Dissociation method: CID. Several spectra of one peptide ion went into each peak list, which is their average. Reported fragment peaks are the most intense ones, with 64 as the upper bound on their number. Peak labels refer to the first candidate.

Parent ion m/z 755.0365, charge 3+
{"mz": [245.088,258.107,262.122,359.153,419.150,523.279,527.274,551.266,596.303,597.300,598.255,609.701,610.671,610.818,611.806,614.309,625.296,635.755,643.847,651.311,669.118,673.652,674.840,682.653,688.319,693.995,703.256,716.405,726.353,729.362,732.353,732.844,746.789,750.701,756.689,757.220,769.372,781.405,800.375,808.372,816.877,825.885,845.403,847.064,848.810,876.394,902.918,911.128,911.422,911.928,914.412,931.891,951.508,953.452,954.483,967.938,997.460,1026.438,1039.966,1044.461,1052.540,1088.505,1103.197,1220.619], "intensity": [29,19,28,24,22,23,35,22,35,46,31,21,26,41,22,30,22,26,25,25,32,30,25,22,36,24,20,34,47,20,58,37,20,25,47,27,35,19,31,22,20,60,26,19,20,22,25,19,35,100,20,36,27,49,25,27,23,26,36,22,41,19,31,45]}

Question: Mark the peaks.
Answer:
- y5, 597.300
- y6, 726.353
- y8, 953.452
- y9, 1052.540
- y11, 1220.619
- y11^2+, 610.818
- y12^2+, 674.840
- y13^2+, 732.353
- y17^2+, 911.422
- y19^2+, 1039.966
- b6, 614.309
- b8, 800.375
- y15-17^2+, 816.877
- y17-17^2+, 902.918
- b6-18, 596.303
- b10-17, 1026.438
- internal ATGE, 359.153
- y13^2+ M+1, 732.844

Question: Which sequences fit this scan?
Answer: LAEQATGEDQPAVNIEEVHGR
Match confidence: very high, 99%

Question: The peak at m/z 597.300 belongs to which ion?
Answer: Ion y5 is the peak at m/z 597.300: the last 5 residues (EVHGR), charge 1+.

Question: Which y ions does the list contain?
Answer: y5, y6, y8, y9, y11, y12, y13, y17 and y19.